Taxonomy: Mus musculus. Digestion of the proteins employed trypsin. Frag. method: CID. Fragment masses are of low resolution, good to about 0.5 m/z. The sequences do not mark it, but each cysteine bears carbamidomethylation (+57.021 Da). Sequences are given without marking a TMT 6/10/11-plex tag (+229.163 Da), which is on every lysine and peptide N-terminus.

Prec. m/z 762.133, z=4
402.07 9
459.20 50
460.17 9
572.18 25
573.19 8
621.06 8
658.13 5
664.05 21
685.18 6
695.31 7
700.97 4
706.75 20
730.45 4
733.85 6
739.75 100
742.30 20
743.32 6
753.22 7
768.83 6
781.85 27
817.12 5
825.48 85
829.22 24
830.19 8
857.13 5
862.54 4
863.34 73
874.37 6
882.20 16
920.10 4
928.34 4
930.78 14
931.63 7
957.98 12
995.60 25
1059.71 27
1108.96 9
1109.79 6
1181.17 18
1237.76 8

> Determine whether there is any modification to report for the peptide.
No, there is none to report.

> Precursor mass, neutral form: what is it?
3044.503 Da, from (m/z − 1.00728) × 4.

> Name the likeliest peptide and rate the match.
VTNDARENEMDENLEQVSGIIGNLR, 0.99

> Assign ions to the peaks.
y3: 402.07
y4: 459.20
y4 M+1: 460.17
y5: 572.18
y5 M+1: 573.19
y6: 685.18
b10(2+): 695.31
y13(2+): 706.75
y7: 742.30
y7 M+1: 743.32
b12(2+): 817.12
y8 or y15(2+): 829.22
b13(2+): 874.37
y9: 928.34
b14(2+): 930.78
b15(2+): 995.60
b16(2+): 1059.71
b17(2+): 1108.96
b19(2+): 1181.17
b20(2+): 1237.76

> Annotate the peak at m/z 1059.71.
The ion observed at m/z 1059.71 is b16(2+). It represents the first 16 residues (VTNDARENEMDENLEQ), charge 2+.